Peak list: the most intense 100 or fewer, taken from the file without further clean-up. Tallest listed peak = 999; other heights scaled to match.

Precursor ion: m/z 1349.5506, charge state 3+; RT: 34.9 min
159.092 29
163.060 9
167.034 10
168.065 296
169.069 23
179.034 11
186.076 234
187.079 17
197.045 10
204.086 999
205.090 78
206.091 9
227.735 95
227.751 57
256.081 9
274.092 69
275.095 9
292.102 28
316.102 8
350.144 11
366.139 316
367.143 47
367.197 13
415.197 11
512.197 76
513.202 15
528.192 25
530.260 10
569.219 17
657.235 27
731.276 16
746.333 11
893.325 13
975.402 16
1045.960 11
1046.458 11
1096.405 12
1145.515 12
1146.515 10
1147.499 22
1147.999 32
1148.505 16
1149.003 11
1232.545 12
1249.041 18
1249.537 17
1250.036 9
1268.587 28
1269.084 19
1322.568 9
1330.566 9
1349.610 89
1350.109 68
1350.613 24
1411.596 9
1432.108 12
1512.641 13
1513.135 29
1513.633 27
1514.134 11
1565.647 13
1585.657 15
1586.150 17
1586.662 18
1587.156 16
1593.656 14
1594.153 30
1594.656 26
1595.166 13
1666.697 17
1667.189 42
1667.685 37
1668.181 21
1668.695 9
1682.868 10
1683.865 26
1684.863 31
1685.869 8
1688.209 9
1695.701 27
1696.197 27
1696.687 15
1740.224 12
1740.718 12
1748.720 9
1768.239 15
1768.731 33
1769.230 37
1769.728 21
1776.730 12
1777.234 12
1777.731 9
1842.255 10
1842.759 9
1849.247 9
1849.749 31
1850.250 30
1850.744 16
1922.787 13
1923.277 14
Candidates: {"LDWLGNC(cam)SGLNDESYGYK carrying about 1956 Da of N-glycan of unsettled composition": "90%"}
What each peak is: 204.09 HexNAc oxonium, 366.14 HexHexNAc oxonium, 168.07 HexNAc-2H2O oxonium, 186.08 HexNAc-H2O oxonium, 205.09 HexNAc oxonium iso1, 512.20 HexHexNAcFuc oxonium, 367.14 HexHexNAc oxonium iso1, 1148.00 Y1++ iso1, 159.09 Imm-W, 528.19 Hex2HexNAc oxonium, 169.07 HexNAc-2H2O oxonium iso1, 1147.50 Y1++, 1249.04 Y2++, 1249.54 Y2++ iso1, 187.08 HexNAc-H2O oxonium iso1, 975.40 y8, 1148.51 Y1++ iso2, 513.20 HexHexNAcFuc oxonium iso1, 367.20 y3, 1232.55 y11, 1145.52 y10, 1149.00 Y1++ iso3, 415.20 b3, 1046.46 Y0++ iso1, 1045.96 Y0++, 746.33 y6, 530.26 y4, 1146.52 y10 iso1, 1250.04 Y2++ iso2, 206.09 HexNAc oxonium iso2

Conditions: The sample was digested using trypsin. The method of fragmentation was HCD.